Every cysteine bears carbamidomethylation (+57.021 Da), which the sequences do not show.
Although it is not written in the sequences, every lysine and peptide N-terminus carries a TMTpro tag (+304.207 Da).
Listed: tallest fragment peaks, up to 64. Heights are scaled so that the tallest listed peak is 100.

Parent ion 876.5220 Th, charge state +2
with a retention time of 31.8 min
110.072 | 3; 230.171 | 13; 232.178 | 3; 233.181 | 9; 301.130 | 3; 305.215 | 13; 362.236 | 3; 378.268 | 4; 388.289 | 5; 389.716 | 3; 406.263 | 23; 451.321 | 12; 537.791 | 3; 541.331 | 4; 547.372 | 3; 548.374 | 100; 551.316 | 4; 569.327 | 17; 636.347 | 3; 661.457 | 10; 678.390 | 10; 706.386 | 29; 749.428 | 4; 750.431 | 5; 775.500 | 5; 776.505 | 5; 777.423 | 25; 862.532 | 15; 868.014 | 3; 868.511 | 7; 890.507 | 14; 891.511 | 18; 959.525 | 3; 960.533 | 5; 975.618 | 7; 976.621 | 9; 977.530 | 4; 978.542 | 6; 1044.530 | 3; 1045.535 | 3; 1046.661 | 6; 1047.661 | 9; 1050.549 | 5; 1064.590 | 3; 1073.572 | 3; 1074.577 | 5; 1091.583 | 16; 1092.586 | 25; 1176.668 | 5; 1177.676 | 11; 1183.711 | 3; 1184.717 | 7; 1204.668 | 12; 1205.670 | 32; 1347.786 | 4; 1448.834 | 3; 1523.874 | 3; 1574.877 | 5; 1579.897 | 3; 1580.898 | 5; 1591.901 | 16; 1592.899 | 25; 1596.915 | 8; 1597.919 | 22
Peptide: TYHALSNLPK
Conf.: confident, 99%
Other candidates: -
Monoisotopic mass: 1751.0227 Da; Bonds covered: 9 of 9; From protein: 26S proteasome non-ATPase regulatory subunit 11 (PSMD11, O00231); Protein positions: 176-185; Organism: Homo sapiens; Order taken from the database: none
Fragment annotation: 110.072 (imm H); 301.130 (int YH); 305.215 (intact tag); 378.268 (a(1)); 406.263 (b(1)); 451.321 (y(1)); 541.331 (a(2)); 548.374 (y(2)); 551.316 (b(2)-H2O); 569.327 (b(2)); 661.457 (y(3)); 678.390 (a(3)); 706.386 (b(3)); 749.428 (a(4)); 775.500 (y(4)); 777.423 (b(4)); 862.532 (y(5)); 868.014 (precursor-NH3++); 890.507 (b(5)); 959.525 (b(6)-H2O); 975.618 (y(6)); 977.530 (b(6)); 1046.661 (y(7)); 1073.572 (b(7)-H2O); 1091.583 (b(7)); 1176.668 (a(8)); 1183.711 (y(8)); 1204.668 (b(8))

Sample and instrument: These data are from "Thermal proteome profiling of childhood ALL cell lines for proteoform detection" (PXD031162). Taxonomy: Homo sapiens. The sample: material: cells; health: childhood B cell precursor acute lymphoblastic leukemia; extract: soluble protein after heat treatment; fraction: 57. The peptides result from digestion with trypsin. Instrument and fragmentation method: Q Exactive HF, HCD.